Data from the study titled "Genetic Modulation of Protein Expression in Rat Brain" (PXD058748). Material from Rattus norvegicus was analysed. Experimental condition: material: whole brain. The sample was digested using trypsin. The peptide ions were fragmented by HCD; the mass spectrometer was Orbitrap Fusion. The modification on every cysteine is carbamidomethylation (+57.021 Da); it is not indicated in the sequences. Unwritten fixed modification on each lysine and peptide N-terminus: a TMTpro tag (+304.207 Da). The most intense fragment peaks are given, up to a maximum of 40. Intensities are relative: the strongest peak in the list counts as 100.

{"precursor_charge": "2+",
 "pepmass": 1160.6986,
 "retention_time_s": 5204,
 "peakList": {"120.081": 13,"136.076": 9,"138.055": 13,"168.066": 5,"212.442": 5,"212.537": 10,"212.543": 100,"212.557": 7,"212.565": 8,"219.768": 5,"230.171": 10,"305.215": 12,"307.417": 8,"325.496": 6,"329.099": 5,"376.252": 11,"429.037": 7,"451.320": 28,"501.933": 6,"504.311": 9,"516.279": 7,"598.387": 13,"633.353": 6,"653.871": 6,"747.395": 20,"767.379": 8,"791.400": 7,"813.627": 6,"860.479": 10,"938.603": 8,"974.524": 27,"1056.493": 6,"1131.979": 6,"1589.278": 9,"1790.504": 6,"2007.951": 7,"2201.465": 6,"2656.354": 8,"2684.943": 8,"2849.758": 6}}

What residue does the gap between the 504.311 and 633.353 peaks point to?
Observed difference: 129.042. Matching residue: glutamate (E). Residue mass: 129.043.

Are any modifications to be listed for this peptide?
No modification to report.

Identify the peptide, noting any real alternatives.
AQENLNPLVVLNLFK - almost certain, 99%

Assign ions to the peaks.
{"120.081": "immonium F", "305.215": "cleaved tag", "376.252": "b1+", "451.320": "y1+", "504.311": "b2+", "598.387": "y2+", "633.353": "b3+", "747.395": "b4+", "860.479": "b5+", "938.603": "y5+", "974.524": "b6+"}

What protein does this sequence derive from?
DNA-directed RNA polymerase subunit (Polr3a, A0ABK0KWI8), residues 214 to 228.

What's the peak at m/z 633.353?
At m/z 633.353: b3+, corresponding to the first 3 residues (AQE), charge 1+.

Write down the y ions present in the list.
y1, y2 and y5.

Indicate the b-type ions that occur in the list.
b1, b2, b3, b4, b5 and b6.